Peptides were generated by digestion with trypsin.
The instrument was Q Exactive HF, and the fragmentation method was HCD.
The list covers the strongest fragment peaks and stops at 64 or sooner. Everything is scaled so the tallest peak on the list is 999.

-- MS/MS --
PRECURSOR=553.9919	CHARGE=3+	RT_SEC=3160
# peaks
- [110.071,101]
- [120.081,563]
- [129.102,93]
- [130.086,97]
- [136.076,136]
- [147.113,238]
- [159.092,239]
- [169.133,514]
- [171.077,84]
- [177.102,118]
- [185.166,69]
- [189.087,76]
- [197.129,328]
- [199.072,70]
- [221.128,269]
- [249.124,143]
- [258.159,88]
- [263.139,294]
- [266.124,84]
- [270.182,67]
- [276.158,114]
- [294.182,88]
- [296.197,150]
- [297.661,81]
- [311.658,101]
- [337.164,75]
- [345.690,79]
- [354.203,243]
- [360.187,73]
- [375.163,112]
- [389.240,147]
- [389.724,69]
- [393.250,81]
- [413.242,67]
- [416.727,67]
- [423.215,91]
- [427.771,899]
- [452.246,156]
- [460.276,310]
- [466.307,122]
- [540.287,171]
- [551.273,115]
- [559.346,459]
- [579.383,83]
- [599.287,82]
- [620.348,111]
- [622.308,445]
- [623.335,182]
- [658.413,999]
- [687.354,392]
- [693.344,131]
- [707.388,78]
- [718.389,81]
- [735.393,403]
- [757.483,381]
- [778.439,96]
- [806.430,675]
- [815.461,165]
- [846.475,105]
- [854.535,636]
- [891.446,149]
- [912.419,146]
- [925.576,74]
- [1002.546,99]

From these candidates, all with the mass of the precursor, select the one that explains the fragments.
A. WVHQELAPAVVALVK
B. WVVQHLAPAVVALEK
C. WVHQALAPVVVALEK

Option: C; peptide: WVHQALAPVVVALEK.

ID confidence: 99%
Annotation: 110.071: immonium H, 129.102: y1-H2O, 130.086: y1-NH3, 147.113: y1, 159.092: immonium W, 169.133: int(PV-CO), 197.129: int(PV), 258.159: a2, 266.124: int(HQ), 270.182: int(VVA), 276.158: y2, 296.197: int(PVV), 311.658: b5^2+, 337.164: int(HQA), 389.240: y3, 413.242: int(VALE), 423.215: b3, 427.771: y8^2+, 452.246: b8^2+, 460.276: y4, 551.273: b4, 559.346: y5, 579.383: int(PVVVAL), 622.308: b5, 658.413: y6, 735.393: b6, 757.483: y7, 778.439: a7, 806.430: b7, 854.535: y8, 925.576: y9, 1002.546: b9
Likely also present: ESGFFM[Oxidation]VFK, charge 2, m/z 554.26; its peaks: 294.182: y2, 393.250: y3, 540.287: y4, 687.354: y5, 891.446: y7